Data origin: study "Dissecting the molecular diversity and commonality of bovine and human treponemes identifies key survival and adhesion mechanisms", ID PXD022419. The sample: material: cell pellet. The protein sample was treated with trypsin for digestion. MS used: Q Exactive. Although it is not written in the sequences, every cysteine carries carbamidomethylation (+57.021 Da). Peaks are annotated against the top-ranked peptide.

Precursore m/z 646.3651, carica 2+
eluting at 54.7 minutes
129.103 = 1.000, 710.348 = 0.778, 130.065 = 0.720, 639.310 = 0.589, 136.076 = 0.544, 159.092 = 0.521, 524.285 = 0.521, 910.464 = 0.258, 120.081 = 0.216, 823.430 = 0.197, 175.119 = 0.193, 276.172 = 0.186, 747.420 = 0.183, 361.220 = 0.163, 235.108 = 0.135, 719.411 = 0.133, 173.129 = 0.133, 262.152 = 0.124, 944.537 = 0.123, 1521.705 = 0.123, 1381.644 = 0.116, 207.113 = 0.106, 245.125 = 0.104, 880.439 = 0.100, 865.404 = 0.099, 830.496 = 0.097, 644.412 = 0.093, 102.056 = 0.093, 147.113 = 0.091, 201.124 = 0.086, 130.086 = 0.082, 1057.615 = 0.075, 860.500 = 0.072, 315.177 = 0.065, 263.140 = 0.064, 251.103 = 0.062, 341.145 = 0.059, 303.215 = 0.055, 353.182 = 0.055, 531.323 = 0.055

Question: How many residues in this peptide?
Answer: Peptide length = 10 residues.

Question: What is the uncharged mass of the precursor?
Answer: In daltons, 1290.716, from (m/z − 1.00728) × 2.

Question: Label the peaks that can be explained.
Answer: y1 at 147.113 | y2 at 303.215 | y4 at 531.323 | y5 at 644.412 | y6 at 830.496 | y7 at 944.537 | y8 at 1057.615 | b2 at 235.108 | y1-H2O at 129.103 | y1-NH3 at 130.086 | a2 at 207.113 | immonium Y at 136.076 | immonium W at 159.092

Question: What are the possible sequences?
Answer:
  YALNWLIDRK (99%)
Apparently also in the isolation window: FKTTSSEVKEDEWTSLADYVSR, charge 4, m/z 645.32; its peaks: y1 at 175.119 | y2 at 262.152 | b2 at 276.172 | y3 at 361.220 | y4 at 524.285 | y5 at 639.310 | y6 at 710.348 | y7 at 823.430 | b8 at 880.439 | y8 at 910.464 | b12 at 1381.644